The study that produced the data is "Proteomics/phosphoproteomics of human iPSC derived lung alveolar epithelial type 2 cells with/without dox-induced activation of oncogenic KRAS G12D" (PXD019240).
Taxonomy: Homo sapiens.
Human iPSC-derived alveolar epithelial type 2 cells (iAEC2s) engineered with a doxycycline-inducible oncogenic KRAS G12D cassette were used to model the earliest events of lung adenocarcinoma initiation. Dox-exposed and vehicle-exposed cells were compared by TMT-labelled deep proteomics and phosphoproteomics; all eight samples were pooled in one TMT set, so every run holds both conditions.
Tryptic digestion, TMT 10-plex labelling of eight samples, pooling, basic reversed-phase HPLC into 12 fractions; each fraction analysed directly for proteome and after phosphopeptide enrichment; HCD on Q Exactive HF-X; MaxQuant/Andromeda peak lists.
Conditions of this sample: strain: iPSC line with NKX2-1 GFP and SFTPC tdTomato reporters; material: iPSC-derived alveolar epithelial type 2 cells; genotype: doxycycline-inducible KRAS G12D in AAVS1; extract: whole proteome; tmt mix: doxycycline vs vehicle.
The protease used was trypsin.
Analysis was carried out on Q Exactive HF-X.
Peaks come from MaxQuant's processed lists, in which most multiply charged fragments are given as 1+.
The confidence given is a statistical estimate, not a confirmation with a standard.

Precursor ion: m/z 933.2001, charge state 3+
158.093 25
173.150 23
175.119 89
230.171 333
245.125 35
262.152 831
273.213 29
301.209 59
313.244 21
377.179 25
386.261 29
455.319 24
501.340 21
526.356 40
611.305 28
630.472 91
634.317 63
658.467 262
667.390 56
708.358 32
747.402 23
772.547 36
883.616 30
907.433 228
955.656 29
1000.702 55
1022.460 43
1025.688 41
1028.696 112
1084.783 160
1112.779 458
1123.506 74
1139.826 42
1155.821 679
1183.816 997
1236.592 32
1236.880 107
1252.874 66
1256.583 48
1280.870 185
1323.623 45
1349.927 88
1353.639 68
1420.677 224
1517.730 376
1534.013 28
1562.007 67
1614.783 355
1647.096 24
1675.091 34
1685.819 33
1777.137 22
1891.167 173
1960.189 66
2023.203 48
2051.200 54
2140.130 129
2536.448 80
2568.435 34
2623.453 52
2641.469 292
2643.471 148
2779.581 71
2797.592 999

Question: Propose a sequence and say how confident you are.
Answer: (tmt)-AK(tmt)PK(tmt)APPPSLTDC(cam)IGTVDSR (secure)

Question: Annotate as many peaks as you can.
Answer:
| m/z | ion |
|---|---|
| 2797.59 | prec |
| 1183.82 | b5 |
| 262.15 | y2 |
| 1155.82 | a5 |
| 1112.78 | b4 |
| 1517.73 | y14 |
| 1614.78 | y15 |
| 230.17 | intact tag |
| 658.47 | b2 |
| 907.43 | y8 |
| 1420.68 | y13 |
| 1280.87 | b6 |
| 1891.17 | b12 |
| 1084.78 | a4 |
| 2140.13 | y18 |
| 630.47 | a2 |
| 175.12 | y1 |
| 2536.45 | b18 |
| 1123.51 | y10 |
| 1562.01 | b9 |
| 1252.87 | a6 |
| 634.32 | y6 |
| 301.21 | b1 |
| 2051.20 | b13 |
| 2023.20 | a13 |
| 1323.62 | y12 |
| 1022.46 | y9 |
| 526.36 | int. PK(tmt)A |
| 245.13 | y2-NH3 |
| 1675.09 | b10 |
| 1685.82 | y16 |
| 1236.59 | y11 |
| 883.62 | int. K(tmt)PK(tmt)A |
| 273.21 | a1 |
| 611.31 | int. PPSLTD |
| 1534.01 | a9 |
| 158.09 | y1-NH3 |
| 377.18 | y3 |
| 455.32 | int. K(tmt)P |
| 1647.10 | a10 |
| 747.40 | y7 |